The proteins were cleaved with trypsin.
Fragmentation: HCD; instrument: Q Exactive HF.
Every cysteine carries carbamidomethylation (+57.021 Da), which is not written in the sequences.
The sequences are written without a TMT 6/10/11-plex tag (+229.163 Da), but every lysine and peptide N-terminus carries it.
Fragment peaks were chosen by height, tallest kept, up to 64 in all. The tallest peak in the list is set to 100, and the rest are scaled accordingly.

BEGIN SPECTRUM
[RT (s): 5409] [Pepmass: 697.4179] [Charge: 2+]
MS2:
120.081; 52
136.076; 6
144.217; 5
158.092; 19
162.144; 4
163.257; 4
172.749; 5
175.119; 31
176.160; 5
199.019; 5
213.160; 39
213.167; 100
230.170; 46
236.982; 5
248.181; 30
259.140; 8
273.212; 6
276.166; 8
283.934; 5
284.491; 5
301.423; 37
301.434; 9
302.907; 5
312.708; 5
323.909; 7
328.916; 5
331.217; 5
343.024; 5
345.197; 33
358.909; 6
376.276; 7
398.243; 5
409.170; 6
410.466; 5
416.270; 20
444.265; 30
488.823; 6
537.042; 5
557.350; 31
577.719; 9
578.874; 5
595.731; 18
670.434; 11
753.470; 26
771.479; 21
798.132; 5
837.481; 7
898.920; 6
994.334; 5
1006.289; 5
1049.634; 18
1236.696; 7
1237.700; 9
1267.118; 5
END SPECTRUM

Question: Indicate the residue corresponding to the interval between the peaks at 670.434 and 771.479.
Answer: That is a gap of 101.045, so it matches threonine (T) (residue mass 101.048).

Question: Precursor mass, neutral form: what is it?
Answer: 1392.821 Da, from (m/z − 1.00728) × 2.

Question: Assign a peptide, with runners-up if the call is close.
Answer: DVLLTFVTTR
Assignment confidence: very strong, 99%
Other contenders: n/a

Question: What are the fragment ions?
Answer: imm(F) = 120.081 | y1-NH3 = 158.092 | y1 = 175.119 | internal VL = 213.160 | whole tag = 230.170 | y2-NH3 = 259.140 | y2 = 276.166 | b1 = 345.197 | a2 = 416.270 | b2 = 444.265 | b3 = 557.350 | b4 = 670.434 | b5-H2O = 753.470 | b5 = 771.479 | y7 = 837.481 | y9 = 1049.634